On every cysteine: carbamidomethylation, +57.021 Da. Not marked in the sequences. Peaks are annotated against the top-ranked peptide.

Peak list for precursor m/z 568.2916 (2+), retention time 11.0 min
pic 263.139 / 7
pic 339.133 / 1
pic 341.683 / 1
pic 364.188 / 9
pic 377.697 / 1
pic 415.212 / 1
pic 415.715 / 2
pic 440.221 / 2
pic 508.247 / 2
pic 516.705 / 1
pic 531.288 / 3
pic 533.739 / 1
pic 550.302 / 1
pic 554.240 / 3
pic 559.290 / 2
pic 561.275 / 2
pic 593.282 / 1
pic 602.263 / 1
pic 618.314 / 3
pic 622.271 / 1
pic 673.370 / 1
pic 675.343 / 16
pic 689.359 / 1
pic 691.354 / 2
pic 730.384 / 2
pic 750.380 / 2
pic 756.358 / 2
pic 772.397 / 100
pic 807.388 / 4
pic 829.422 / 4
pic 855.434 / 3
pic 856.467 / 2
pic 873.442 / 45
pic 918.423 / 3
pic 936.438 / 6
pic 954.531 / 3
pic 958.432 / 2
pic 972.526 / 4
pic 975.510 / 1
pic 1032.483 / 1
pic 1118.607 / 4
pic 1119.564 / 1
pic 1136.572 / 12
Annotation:
531.29: y4+
618.31: y5+ +S
675.34: y6+ +G
772.40: y7+ +P
873.44: y8+ +T
263.14: b2+ +YV
364.19: b3+ +T
377.70: y7-H2O++
855.43: y8-H2O+
559.29: p-H2O++
Rank 1: YVTPGSEQVR
Confidence in the match: secure, 99%
Could also be: none found
Modifications: none
Matched intensity: 71%
Backbone bonds with an ion: 5 of 9
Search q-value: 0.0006
Observed mass: 1134.569 Da
Specificity: one end was not made by the enzyme
Residues the ladder does not order: Y1-V2, E7-R10

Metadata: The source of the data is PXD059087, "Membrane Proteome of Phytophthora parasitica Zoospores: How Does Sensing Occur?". Sample origin: Phytophthora nicotianae. Sample details: material: zoospore cell body membrane fraction; time: zoospore stage; medium: V8 liquid medium, then 2% water agar for 7 days, zoospores released in water; extract: membrane-enriched (Mem-PER), SDS-PAGE gel band in-gel tryptic digest. Proteins were proteolysed with trypsin. The mass spectrometer used for acquisition was timsTOF Pro.